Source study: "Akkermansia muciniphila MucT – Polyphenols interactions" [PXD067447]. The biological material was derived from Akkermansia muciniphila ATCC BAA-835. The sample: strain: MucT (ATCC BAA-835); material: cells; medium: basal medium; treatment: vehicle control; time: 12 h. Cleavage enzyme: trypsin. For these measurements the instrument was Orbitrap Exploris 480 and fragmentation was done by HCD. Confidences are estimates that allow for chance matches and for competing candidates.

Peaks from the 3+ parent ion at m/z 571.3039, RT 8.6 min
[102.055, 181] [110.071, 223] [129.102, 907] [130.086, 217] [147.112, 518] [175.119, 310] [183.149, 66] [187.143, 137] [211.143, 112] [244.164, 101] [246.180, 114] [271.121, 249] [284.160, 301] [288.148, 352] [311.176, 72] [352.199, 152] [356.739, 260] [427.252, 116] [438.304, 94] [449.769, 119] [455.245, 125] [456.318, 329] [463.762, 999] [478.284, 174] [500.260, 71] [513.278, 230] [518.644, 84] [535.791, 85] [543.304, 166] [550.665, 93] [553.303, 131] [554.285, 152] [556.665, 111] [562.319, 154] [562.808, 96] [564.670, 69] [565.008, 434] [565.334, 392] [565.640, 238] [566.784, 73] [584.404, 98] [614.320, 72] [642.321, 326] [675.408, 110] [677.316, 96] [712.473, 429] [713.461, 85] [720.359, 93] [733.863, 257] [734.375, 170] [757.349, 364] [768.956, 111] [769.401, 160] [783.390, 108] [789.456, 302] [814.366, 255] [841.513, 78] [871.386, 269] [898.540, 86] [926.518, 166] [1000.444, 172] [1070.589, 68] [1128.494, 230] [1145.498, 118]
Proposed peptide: VREQEN[Deamidated]GGEGAKPLVK
Assignment confidence: very strong
Precursor mass error: -0.1 ppm
Bond coverage: 11 of 15
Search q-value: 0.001
Residues the ladder does not order: V1-Q4, G10-A11
Assignments: 147.112 [y1], 246.180 [y2], 456.318 [y4], 584.404 [y5], 712.473 [y7], 356.739 [y7^2], 841.513 [y8], 898.540 [y9], 449.769 [y9^2], 478.284 [y10^2], 1070.589 [y11], 535.791 [y11^2], 513.278 [b4], 642.321 [b5], 757.349 [b6], 814.366 [b7], 871.386 [b8], 1000.444 [b9], 1128.494 [b11], 677.316 [b13^2], 733.863 [b14^2], 783.390 [b15^2], 129.102 [y1-H2O], 130.086 [y1-NH3], 438.304 [y4-H2O], 720.359 [y14-NH3^2], 102.055 [Imm-E]